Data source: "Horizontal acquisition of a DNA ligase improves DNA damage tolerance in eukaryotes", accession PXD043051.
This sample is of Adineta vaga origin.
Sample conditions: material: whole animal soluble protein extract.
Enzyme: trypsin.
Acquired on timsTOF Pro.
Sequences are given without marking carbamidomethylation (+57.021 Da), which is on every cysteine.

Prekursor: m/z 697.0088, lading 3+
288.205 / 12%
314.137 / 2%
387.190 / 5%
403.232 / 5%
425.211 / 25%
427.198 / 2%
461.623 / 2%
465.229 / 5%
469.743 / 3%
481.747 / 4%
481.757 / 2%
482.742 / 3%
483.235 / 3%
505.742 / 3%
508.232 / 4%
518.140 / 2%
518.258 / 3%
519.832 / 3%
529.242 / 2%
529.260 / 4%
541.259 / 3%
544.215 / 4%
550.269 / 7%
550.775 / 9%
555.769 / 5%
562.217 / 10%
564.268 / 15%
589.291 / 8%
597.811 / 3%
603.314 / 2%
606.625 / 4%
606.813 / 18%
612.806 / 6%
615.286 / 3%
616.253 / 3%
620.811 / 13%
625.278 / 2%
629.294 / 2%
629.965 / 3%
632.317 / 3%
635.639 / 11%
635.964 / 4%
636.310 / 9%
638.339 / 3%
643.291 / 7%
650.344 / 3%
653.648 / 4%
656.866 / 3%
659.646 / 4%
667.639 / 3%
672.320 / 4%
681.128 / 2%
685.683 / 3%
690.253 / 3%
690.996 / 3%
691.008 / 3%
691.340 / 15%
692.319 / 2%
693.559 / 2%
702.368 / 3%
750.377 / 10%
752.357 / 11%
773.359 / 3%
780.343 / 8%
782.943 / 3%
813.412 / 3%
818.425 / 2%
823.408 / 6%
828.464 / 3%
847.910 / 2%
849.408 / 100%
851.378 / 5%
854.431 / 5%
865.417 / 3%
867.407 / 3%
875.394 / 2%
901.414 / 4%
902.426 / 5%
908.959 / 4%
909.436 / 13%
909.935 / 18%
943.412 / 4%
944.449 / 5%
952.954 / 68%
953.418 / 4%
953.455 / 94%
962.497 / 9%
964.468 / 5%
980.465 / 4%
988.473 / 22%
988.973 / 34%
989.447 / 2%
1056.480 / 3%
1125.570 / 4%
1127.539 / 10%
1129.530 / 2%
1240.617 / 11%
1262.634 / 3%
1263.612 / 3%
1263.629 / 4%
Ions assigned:
m/z 288.205: y(2)
m/z 403.232: y(3)
m/z 518.258: y(4)
m/z 589.291: y(5)
m/z 752.357: y(6)
m/z 849.408: y(7)
m/z 425.211: y(7)²⁺
m/z 962.497: y(8)
m/z 481.747: y(8)²⁺
m/z 1125.570: y(9)
m/z 1262.634: y(10)
m/z 823.408: y(13)²⁺
m/z 909.436: y(15)²⁺
m/z 606.625: y(15)³⁺
m/z 952.954: y(16)²⁺
m/z 635.639: y(16)³⁺
m/z 988.473: y(17)²⁺
m/z 387.190: b(4)
m/z 964.468: b(9)
m/z 482.742: b(9)²⁺
m/z 1127.539: b(10)
m/z 564.268: b(10)²⁺
m/z 1240.617: b(11)
m/z 620.811: b(11)²⁺
m/z 901.414: b(16)²⁺
m/z 944.449: y(16)-NH3²⁺
m/z 691.008: p-H2O³⁺
m/z 691.340: p-NH3³⁺
m/z 562.217: int PYADD
m/z 909.935: y(15)²⁺ 13C
m/z 953.455: y(16)²⁺ 13C
m/z 988.973: y(17)²⁺ 13C
m/z 1263.629: y(10) 13C
Rank 1: IASN(deam)GFHVHYLPYADDIR, 0.95
Modified residues: deamidation on N4
Error: -0.9 ppm
Cleavages seen: 14 of 17
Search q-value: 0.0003
Order not shown by the fragments: F6-V8, I17-R18